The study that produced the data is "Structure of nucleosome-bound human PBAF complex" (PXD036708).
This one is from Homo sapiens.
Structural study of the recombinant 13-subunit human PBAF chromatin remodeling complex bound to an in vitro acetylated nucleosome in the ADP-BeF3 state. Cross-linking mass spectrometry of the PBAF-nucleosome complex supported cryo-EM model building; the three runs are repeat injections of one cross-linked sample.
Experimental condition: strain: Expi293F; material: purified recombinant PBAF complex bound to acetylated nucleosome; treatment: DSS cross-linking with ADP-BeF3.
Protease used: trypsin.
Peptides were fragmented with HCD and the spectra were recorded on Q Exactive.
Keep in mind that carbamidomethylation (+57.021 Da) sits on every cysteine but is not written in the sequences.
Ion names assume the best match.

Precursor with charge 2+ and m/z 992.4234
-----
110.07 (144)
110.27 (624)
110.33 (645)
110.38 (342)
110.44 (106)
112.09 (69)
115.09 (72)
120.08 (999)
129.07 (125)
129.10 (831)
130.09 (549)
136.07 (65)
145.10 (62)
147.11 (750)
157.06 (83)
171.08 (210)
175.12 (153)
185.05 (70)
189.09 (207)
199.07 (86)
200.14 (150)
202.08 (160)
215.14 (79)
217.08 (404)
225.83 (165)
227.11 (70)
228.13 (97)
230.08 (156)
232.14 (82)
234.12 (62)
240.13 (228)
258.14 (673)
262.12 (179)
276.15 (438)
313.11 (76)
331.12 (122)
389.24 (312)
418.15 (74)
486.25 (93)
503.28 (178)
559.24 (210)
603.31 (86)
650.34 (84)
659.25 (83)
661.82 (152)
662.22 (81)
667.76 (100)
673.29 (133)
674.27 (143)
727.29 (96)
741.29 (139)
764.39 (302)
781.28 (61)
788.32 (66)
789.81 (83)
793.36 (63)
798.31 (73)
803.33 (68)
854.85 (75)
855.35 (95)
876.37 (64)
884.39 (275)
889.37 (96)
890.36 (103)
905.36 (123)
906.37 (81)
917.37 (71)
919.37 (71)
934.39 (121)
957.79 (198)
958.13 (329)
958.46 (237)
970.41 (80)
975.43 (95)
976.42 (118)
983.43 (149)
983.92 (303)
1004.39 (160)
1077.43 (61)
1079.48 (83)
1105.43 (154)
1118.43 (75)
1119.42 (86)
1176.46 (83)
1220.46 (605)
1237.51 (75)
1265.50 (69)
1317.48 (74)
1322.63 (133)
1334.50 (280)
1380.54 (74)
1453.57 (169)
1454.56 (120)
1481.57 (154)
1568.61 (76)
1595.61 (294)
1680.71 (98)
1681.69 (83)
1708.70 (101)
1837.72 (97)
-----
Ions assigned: y(1) 147.11, y(2) 276.15, y(3) 389.24, y(4) 503.28, y(5) 650.34, y(6) 764.39, y(11) 1322.63, y(11)^2 661.82, y(15)^2 884.39, b(2) 217.08, b(3) 331.12, b(4) 418.15, b(6) 662.22, b(8) 905.36, b(10) 1105.43, b(11) 1220.46, b(12) 1334.50, b(12)^2 667.76, b(13) 1481.57, b(13)^2 741.29, b(14) 1595.61, b(14)^2 798.31, b(15) 1708.70, b(15)^2 854.85, b(16)^2 919.37, y(1)-H2O 129.10, y(1)-NH3 130.09, y(2)-H2O 258.14, y(4)-NH3 486.25, b(2)-H2O 199.07, b(3)-H2O 313.11, b(12)-NH3 1317.48, b(12)-NH3^2 659.25, a(2) 189.09, a(10) 1077.43, a(13) 1453.57, a(15) 1680.71, prec-H2O^2 983.43, prec-NH3^2 983.92, internal NL-CO 200.14, internal NS 202.08, internal NL 228.13, internal DN 230.08, internal NF-CO 234.12, internal NF 262.12, imm. R-NH3 112.09, imm. F 120.08, b(15)^2 M+1 855.35
Peptide call: TDNSEDSRAEDNFNLEK, probability 99%
Precursor mass error: -6.6 ppm
Backbone bonds with an ion: 12 of 16
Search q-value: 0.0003
Protein match: Protein polybromo-1 (PBRM1, Q86U86)
Location: 1113-1129
Precursor neutral mass: 1982.832 Da
Specificity: one end was not made by the enzyme
Order not shown by the fragments: T1-D2, E5-D6, S7-R8, A9-E10